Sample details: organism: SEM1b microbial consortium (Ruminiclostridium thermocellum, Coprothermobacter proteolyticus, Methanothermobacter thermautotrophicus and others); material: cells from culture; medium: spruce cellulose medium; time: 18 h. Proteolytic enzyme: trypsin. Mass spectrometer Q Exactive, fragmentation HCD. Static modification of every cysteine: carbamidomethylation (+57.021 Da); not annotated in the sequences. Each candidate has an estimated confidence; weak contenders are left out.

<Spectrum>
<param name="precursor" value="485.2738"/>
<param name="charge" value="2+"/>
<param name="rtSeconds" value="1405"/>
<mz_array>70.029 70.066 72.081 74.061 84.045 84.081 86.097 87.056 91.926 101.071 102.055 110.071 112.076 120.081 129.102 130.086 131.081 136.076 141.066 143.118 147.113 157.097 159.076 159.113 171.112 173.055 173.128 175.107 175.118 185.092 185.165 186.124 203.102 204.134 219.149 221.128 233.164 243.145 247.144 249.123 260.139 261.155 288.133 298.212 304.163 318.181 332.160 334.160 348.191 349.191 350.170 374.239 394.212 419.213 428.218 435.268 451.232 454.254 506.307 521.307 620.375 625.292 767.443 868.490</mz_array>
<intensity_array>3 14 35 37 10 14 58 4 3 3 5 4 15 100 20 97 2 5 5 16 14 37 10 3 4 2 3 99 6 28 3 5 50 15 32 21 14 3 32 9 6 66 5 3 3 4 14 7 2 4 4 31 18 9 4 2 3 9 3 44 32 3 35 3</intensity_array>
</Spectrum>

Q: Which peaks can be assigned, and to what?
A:
| m/z | ion |
|---|---|
| 120.081 | F immonium |
| 175.107 | a2 |
| 130.086 | y1-NH3 |
| 261.155 | y3 |
| 86.097 | L/I immonium |
| 203.102 | b2 |
| 521.307 | y5 |
| 74.061 | a1 |
| 72.081 | V immonium |
| 767.443 | y7 |
| 247.144 | internal FV |
| 219.149 | internal FV-CO |
| 620.375 | y6 |
| 374.239 | y4 |
| 185.092 | b2-H2O |
| 221.128 | internal TF-CO |
| 129.102 | y1-H2O |
| 394.212 | internal FVF |
| 143.118 | internal IG-CO |
| 204.134 | y2 |
| 147.113 | y1 |
| 84.081 | K-NH3 immonium |
| 332.160 | b3-H2O |
| 249.123 | internal TF |
| 186.124 | y2-H2O |
| 171.112 | internal IG |
| 318.181 | internal FIG |
| 350.170 | b3 |
| 243.145 | y3-H2O |
| 868.490 | y8 |
| 348.191 | internal TFV |

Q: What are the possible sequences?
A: TTFVFIGGK
ID confidence: very strong
Lower-ranked matches: none in contention

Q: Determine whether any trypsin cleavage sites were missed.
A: Missed sites: 0.

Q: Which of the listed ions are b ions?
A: b2 and b3.

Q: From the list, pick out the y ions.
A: y1, y2, y3, y4, y5, y6, y7 and y8.

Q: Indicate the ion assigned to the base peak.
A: The peak at m/z 120.081 is F immonium: the immonium ion of phenylalanine.